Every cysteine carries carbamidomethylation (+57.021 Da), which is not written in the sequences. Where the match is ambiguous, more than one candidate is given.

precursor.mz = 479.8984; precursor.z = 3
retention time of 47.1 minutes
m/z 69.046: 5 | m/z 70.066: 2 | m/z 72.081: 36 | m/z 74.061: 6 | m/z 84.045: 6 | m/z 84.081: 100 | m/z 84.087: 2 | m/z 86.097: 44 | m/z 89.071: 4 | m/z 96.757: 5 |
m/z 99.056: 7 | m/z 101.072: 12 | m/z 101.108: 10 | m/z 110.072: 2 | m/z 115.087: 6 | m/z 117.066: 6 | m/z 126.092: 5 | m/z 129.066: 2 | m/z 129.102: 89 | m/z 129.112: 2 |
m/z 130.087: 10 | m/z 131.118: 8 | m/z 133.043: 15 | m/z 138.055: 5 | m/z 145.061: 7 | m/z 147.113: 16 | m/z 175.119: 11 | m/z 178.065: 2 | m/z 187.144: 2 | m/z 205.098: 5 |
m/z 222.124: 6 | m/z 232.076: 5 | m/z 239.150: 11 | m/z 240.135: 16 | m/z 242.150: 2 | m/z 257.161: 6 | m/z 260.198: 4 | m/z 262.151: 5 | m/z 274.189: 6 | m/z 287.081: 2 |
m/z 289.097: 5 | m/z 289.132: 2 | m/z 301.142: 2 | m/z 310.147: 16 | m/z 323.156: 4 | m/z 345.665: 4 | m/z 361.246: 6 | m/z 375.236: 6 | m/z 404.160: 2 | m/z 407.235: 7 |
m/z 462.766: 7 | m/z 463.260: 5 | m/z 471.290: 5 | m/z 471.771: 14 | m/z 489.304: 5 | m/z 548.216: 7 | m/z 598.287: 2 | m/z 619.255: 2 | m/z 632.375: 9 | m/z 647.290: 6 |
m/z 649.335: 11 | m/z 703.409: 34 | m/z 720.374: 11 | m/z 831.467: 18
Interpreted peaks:
- 147.11: y1
- 74.06: y1(2+)
- 260.20: y2
- 361.25: y3
- 489.30: y4
- 649.34: y5
- 720.37: y6
- 145.06: b2
- 548.22: b5
- 647.29: b6
- 129.10: y1-18
- 130.09: y1-17
- 471.29: y4-18
- 287.08: b3-18
- 117.07: a2
- 242.15: internal VAA
- 404.16: internal CKD
- 72.08: imm. V
- 84.05: imm. Q-17
- 84.08: imm. K-17
- 86.10: imm. L/I
- 101.07: imm. Q
- 101.11: imm. K
- 133.04: imm. C(cam)
Assignment: GSCKDVAACQTLK
Est. probability: 99%
Mods: only the fixed ones; Formula: C57H100N18O21S2; Mass error: -1.3 ppm; Intensity explained: 61%; Bonds covered: 9 of 12; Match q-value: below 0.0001
Further peaks fit a co-eluting peptide: KQAGSLLSR, 2+, precursor 480.29. Ions: y1 175.12, b2 257.16, y2 262.15, y3 375.24, y6 632.38, y7 703.41, y8 831.47

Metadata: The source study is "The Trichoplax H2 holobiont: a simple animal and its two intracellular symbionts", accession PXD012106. Taxon: Trichoplax sp. H2. Sample details: material: whole animals. Enzyme used for proteolysis: trypsin. MS instrument: Q Exactive | fragmentation: HCD.